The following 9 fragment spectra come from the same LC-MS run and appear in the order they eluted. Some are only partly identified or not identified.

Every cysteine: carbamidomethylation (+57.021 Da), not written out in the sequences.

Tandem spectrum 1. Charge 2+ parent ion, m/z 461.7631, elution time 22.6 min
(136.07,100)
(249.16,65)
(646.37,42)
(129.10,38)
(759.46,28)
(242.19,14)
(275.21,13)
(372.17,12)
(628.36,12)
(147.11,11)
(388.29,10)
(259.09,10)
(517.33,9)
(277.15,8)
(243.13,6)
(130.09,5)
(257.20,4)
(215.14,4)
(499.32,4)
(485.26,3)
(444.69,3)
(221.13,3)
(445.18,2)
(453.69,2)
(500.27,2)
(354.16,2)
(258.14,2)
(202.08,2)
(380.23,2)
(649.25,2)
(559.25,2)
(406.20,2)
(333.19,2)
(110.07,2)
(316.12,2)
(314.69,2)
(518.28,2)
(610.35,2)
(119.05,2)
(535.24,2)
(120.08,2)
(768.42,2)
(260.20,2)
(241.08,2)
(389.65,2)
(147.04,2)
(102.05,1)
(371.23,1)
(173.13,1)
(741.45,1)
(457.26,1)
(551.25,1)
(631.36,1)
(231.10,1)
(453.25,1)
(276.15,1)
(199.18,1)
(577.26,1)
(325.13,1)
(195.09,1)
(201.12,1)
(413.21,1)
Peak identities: 147.11 [y1], 275.21 [y2], 388.29 [y3], 517.33 [y4], 646.37 [y5], 759.46 [y6], 380.23 [y6++], 277.15 [b2], 406.20 [b3], 535.24 [b4], 129.10 [y1-H2O], 130.09 [y1-NH3], 257.20 [y2-H2O], 499.32 [y4-H2O], 628.36 [y5-H2O], 314.69 [y5-H2O++], 741.45 [y6-H2O], 371.23 [y6-H2O++], 249.16 [a2], 453.25 [parent-NH3++], 215.14 [internal LE-CO], 231.10 [internal EE-CO], 241.08 [internal EE-H2O], 242.19 [internal LK], 243.13 [internal LE], 259.09 [internal EE], 354.16 [internal LEE-H2O], 372.17 [internal LEE], 485.26 [internal LEEL], 500.27 [internal EELK], 102.05 [imm E], 136.07 [imm Y]
Potential peptides:
- YLEELKK | 95%

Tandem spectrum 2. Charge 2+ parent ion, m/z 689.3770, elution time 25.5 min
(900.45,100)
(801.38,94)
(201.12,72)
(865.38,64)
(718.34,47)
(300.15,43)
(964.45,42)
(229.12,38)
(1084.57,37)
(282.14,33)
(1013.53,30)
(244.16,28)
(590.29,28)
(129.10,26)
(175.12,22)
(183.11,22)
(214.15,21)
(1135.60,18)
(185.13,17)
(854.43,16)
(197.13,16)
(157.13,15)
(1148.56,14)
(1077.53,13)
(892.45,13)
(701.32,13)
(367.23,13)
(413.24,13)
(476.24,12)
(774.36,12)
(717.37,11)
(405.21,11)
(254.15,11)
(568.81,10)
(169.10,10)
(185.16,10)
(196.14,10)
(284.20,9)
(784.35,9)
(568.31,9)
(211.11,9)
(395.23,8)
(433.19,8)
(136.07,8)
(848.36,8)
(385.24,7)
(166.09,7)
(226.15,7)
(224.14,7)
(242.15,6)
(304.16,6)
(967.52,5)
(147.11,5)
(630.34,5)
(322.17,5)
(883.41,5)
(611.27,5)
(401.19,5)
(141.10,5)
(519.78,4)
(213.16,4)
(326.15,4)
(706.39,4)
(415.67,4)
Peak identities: nothing assigned
Potential peptides: no confident match
Part of the spectrum fits: EVALVM(+15.99)QNATER (2+), giving 175.12 [y1], 229.12 [b2], 300.15 [b3], 304.16 [y2], 405.21 [y3], 413.24 [b4], 476.24 [y4], 590.29 [y5], 718.34 [y6], 865.38 [y7], 964.45 [y8], 1077.53 [y9]

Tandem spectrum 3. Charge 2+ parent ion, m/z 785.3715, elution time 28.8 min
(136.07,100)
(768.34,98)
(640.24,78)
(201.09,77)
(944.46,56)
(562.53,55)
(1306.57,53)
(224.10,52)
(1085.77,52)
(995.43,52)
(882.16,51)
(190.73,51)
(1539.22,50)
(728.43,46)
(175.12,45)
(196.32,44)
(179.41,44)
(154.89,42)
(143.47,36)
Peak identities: nothing assigned
Potential peptides: not identified

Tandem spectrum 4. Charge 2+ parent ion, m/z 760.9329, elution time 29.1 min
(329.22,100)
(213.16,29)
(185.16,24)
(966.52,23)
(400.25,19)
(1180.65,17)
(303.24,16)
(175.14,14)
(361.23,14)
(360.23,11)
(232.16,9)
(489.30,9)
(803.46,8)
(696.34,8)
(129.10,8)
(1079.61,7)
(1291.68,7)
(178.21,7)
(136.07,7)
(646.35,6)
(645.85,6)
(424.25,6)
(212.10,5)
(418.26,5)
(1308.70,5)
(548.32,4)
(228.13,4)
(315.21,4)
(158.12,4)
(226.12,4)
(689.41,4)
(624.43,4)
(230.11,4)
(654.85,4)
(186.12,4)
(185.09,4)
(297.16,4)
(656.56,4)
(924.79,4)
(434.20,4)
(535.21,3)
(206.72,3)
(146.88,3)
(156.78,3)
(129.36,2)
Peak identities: nothing assigned
Potential peptides: none found

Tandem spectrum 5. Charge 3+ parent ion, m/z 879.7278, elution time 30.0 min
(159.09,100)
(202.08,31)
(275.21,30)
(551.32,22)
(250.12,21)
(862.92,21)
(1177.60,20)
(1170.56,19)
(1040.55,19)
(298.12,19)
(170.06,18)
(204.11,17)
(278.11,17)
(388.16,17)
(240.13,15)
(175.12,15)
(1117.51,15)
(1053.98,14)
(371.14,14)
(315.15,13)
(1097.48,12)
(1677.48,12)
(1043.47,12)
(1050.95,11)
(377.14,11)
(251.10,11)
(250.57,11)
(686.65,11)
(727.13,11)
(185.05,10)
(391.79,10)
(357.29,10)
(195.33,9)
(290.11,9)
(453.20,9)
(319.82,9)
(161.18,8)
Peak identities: 275.21 [y2], 551.32 [y4], 1170.56 [y9], 202.08 [b2], 388.16 [b3], 185.05 [b2-NH3], 371.14 [b3-NH3], 377.14 [internal DNF], 159.09 [imm W]
Potential peptides:
- SNWQSGSYNSNELKDNFDFEKK | 60%
- anything else | 40%

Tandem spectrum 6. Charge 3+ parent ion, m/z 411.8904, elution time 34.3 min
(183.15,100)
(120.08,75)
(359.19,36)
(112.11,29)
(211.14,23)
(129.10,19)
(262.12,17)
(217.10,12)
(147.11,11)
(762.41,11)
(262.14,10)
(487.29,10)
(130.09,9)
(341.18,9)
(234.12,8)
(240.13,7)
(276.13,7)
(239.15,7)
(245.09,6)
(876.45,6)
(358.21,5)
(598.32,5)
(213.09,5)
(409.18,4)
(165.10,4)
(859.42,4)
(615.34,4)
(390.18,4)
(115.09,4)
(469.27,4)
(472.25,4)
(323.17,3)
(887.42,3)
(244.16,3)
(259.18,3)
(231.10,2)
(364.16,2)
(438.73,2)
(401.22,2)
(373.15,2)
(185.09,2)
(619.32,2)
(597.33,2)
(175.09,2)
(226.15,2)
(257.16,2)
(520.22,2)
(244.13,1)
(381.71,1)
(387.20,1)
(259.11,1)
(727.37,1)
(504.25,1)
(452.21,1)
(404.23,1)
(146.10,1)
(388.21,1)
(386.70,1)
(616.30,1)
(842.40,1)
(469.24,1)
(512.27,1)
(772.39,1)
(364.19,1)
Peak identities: nothing assigned
Potential peptides: unknown

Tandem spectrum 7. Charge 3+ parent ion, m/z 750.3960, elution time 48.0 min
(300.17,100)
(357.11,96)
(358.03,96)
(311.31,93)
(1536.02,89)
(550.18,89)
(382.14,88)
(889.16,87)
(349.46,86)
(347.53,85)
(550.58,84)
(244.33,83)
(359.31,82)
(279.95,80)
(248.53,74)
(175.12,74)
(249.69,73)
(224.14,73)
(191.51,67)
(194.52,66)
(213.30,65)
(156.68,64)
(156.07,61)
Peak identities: nothing assigned
Potential peptides: none found

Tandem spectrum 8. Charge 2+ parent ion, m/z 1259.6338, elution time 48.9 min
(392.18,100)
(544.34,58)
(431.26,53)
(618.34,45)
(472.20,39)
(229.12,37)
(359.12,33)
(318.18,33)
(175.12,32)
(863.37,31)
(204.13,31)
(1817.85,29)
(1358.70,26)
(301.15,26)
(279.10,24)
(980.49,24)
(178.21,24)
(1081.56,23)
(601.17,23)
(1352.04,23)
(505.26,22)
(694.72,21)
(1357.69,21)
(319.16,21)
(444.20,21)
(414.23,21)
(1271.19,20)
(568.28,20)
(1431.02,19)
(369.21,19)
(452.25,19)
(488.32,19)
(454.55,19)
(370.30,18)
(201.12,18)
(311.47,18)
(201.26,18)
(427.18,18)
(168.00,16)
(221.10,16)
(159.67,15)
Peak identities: nothing assigned
Potential peptides: unknown
Part of the spectrum fits: IDYIDGADILANNNIEQVILNGK (2+), giving 204.13 [y2], 229.12 [b2], 318.18 [y3], 392.18 [b3], 431.26 [y4], 505.26 [b4], 544.34 [y5]

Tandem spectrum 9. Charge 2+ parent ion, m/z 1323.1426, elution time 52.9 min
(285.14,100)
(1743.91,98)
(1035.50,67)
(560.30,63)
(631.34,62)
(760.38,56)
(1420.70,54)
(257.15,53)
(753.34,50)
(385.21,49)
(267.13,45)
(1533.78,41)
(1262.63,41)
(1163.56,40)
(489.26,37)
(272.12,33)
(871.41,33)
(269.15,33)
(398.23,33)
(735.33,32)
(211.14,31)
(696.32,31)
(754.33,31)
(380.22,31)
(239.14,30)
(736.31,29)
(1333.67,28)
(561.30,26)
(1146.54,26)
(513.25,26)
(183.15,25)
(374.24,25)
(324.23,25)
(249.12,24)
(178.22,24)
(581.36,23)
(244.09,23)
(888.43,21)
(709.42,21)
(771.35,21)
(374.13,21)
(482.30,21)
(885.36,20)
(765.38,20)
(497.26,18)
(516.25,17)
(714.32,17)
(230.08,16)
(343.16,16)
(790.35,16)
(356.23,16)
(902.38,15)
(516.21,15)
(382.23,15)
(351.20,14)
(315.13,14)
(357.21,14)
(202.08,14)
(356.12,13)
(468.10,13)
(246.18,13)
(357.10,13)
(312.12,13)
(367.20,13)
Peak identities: nothing assigned
Potential peptides: no peptide assigned

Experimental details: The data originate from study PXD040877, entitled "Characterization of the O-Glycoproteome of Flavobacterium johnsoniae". The material is from Flavobacterium johnsoniae UW101. The digestion used trypsin. Mass spectrometer: Orbitrap Fusion Lumos.